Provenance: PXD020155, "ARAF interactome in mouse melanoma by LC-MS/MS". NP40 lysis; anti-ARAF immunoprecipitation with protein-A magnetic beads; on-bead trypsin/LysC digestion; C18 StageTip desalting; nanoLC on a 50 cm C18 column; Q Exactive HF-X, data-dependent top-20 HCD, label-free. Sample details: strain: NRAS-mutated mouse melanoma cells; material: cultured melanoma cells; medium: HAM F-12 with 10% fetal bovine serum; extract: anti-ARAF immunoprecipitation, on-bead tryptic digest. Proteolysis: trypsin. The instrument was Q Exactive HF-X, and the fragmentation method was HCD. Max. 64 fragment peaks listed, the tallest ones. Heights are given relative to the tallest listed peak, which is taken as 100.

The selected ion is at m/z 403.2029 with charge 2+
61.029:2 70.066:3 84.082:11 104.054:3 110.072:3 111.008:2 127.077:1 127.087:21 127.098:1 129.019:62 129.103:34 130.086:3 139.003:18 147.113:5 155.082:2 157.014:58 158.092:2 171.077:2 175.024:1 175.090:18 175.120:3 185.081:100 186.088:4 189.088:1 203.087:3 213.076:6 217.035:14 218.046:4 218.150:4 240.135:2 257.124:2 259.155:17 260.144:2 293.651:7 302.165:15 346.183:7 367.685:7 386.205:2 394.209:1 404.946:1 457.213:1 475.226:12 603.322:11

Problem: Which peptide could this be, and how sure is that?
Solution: AMKENGR
Chance of being right: 99%
Close rivals: none

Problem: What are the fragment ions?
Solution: imm. K-NH3 at 84.082, imm. M at 104.054, y1-NH3+ at 158.092, a2+ at 175.090, y1+ at 175.120, b2+ at 203.087, y5-NH3++ at 293.651, y5++ at 302.165, y3+ at 346.183, y6++ at 367.685, y4-H2O+ at 457.213, y4+ at 475.226, y5+ at 603.322

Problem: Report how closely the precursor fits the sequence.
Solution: The calculated value is m/z 403.2029, and the resulting error is 0.0 ppm.